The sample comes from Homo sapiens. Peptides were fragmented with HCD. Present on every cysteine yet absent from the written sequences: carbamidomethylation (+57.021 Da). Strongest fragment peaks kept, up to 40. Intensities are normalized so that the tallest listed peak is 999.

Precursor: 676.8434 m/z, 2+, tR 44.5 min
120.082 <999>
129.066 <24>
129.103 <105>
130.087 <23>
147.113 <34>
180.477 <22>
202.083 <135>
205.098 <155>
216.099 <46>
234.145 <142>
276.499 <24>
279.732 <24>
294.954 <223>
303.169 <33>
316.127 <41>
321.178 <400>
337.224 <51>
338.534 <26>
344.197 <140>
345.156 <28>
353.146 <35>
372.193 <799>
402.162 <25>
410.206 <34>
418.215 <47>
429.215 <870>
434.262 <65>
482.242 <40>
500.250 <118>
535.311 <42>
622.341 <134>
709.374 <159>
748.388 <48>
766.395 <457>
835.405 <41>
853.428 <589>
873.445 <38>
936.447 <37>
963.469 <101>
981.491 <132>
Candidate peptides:
1. [Gln->pyro-Glu]-QLFGASGSSTISSK (prob. 0.90)
Modified residues: cyclisation to pyroglutamate on the N-terminus; Formula: C58H93N15O22; Monoisotopic mass: 1351.6620 Da; Explained intensity: 88%; Protein: Lebercilin (LCA5, Q86VQ0); Protein's organism: Homo sapiens; Stretches of unproven order: Q1-F3
Explained peaks:
Imm-F	120.082
int GA	129.066
y1-H2O	129.103
y1-NH3	130.087
y1	147.113
int FG	205.098
int GAS	216.099
y2	234.145
y3-H2O	303.169
y3	321.178
a3	344.197
b3	372.193
y9-H2O(2+)	418.215
b4	429.215
y4	434.262
b5-H2O	482.242
b5	500.250
y5	535.311
y6	622.341
y7	709.374
y8-H2O	748.388
y8	766.395
y9	853.428
y11-H2O	963.469
y11	981.491